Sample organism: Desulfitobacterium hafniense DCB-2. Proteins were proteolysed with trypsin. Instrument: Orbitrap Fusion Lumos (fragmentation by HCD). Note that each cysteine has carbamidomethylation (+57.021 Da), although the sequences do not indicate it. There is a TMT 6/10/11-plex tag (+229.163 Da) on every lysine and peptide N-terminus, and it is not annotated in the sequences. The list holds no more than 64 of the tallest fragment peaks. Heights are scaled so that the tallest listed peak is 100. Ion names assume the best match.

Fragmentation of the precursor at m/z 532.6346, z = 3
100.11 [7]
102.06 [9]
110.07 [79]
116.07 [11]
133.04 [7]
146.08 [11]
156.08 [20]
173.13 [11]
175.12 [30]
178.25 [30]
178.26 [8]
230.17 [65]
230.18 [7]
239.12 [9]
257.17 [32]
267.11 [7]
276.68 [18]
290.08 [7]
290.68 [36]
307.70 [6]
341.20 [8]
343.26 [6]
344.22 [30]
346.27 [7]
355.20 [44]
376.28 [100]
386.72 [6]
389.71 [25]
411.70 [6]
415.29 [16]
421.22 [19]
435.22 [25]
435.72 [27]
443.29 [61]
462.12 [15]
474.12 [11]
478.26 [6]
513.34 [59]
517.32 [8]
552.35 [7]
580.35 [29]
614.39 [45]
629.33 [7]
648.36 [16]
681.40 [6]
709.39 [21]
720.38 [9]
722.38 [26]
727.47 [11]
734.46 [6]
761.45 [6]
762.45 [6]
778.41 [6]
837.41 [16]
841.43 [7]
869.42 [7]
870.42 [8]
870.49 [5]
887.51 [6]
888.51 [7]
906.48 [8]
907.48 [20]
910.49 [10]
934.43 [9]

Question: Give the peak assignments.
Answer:
376.28	y1
513.34	y2
257.17	y2++
614.39	y3
307.70	y3++
727.47	y4
887.51	y5
344.22	b1
443.29	b2
580.35	b3
290.68	b3++
709.39	b4
355.20	b4++
869.42	b5
435.22	b5++
870.49	y5-NH3
415.29	a2
552.35	a3
681.40	a4
841.43	a5
239.12	TH internal
267.11	HE internal
290.08	EC internal
102.06	imm(E)
110.07	imm(H)
133.04	imm(C(cam))
230.17	whole tag
435.72	b5++ iso1
870.42	b5 iso1
888.51	y5 iso1

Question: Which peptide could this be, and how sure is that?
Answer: NVHECLTHK
Assignment confidence: confident, 99%

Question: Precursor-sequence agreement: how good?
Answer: Against the calculated m/z of 532.6291, the error is +10.3 ppm.

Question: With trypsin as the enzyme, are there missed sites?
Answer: No missed cleavages.